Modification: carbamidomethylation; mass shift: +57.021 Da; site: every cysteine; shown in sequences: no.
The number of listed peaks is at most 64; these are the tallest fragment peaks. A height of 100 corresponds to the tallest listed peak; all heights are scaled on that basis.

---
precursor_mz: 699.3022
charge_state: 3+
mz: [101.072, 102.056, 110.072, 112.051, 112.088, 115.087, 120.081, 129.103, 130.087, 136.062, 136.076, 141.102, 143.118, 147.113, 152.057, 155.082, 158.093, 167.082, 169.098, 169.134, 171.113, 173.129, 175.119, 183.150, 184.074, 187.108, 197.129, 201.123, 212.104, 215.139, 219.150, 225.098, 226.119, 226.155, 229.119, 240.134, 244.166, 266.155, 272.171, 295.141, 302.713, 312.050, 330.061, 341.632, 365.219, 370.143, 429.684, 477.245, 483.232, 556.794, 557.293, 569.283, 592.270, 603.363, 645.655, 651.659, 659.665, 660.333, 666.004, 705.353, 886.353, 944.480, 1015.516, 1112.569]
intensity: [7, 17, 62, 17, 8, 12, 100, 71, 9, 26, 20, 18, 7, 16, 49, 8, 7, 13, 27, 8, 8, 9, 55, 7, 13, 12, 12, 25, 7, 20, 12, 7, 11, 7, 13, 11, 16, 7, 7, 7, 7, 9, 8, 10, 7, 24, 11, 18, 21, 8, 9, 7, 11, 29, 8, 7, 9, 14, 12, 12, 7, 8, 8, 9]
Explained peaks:
102.06  imm(E)
110.07  imm(H)
112.09  imm(R-NH3)
120.08  imm(F)
136.08  imm(Y)
158.09  y1-NH3
175.12  y1
226.12  internal-PAG
341.63  b5++
370.14  b6++
477.25  y5
556.79  y12-H3PO4++
557.29  y12-H3PO4++ isotope
592.27  y6
705.35  y7
886.35  b7
944.48  y10-H3PO4
1015.52  y11-H3PO4
1112.57  y12-H3PO4
Suggested sequence: HYDEHGFPAGS[Phospho]ILDGSASR (very high)
Modifications: phosphorylation on S11
Elemental formula: C87H127N26O33P
Precursor mass error: +2.4 ppm
Matched intensity: 39%
Bonds covered: 7 of 18
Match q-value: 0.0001
Protein match: DUF7357 domain-containing protein (NCU07187, V5ILS4)
Residues whose order the peaks leave open: H1-H5, P8-I12, G15-S18

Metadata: This sample is of Neurospora crassa origin. Sample details: strain: FGSC 2489; genotype: wild type; medium: Vogel's salts, pre-grown on 2% sucrose; treatment: D-galacturonic acid + L-rhamnose; dose: 1 mM each; time: 2 minute; extract: IMAC phosphopeptide enrichment. Cleaved with trypsin. The measurements were made on Q Exactive.